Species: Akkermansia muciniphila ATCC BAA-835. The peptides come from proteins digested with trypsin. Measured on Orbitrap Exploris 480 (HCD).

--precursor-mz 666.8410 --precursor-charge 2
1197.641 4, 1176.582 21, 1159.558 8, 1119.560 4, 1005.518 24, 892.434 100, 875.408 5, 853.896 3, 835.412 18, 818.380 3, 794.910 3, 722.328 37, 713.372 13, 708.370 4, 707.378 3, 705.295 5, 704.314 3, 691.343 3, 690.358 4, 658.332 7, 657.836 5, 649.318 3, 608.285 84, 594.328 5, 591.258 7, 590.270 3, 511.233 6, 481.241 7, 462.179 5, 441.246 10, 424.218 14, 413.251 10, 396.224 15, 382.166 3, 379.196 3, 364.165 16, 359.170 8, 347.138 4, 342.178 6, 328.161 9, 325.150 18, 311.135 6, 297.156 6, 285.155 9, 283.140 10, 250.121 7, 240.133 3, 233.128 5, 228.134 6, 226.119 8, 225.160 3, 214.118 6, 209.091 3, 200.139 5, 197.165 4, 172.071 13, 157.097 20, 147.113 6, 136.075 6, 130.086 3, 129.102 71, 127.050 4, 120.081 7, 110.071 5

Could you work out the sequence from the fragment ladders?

For precursor m/z 666.8410 and charge 2+: neutral mass 1331.667 Da.

In the y series, reading runs from the C-terminus and begins at water plus a proton (19.018):
y1 147.113: +128.095 = K
y2 250.121: +103.008 = C
y3 364.165: +114.044 = N
y4 511.233: +147.068 = F
y5 608.285: +97.052 = P
y6 722.328: +114.043 = N
y7 835.412: +113.084 = L/I
y8 892.434: +57.022 = G
y9 1005.518: +113.084 = L/I
y10 1119.560: +114.042 = N
y11 1176.582: +57.022 = G
Interval from the last y ion to the full peptide (MH+): 156.09 = a gap, perhaps R, or G + V

Here is the b series, read from the N-terminus and starting from a proton (1.007):
b ion 157.097: +156.090 = a gap, perhaps R, or G + V
b ion 214.118: +57.021 = G
b ion 328.161: +114.043 = N
b ion 441.246: +113.085 = L/I

That gives {156.090}GNLGLNPFNCK; these steps do not settle the rest. Read L as L or I.

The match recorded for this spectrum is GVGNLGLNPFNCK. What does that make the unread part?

- GV: calculated 156.090, observed 156.090
Its calculated mass is 1331.666 Da, and the precursor gives 1331.667.

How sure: 0.99
Ions assigned:
892.434  y8+
608.285  y5+
129.102  a2+
722.328  y6+
1005.518  y9+
1176.582  y11+
157.097  b2+
835.412  y7+
364.165  y3+
424.218  b5-NH3+
172.071  int. GN
441.246  b5+
413.251  a5+
328.161  b4+
285.155  int. GNL
1159.558  y11-NH3+
359.170  int. NPF
250.121  y2+
481.241  b6-NH3+
591.258  y5-NH3+
120.081  imm F
658.332  parent-NH3++
147.113  y1+
228.134  int. NL
214.118  b3+
342.178  int. GNLG
311.135  b4-NH3+
511.233  y4+
657.836  parent-H2O++
875.408  y8-NH3+
705.295  y6-NH3+
462.179  int. PFNC
594.328  b7-NH3+
200.139  int. NL-CO
347.138  y3-NH3+
1119.560  y10+
708.370  b8-NH3+
707.378  b8-H2O+
130.086  y1-NH3+
818.380  y7-NH3+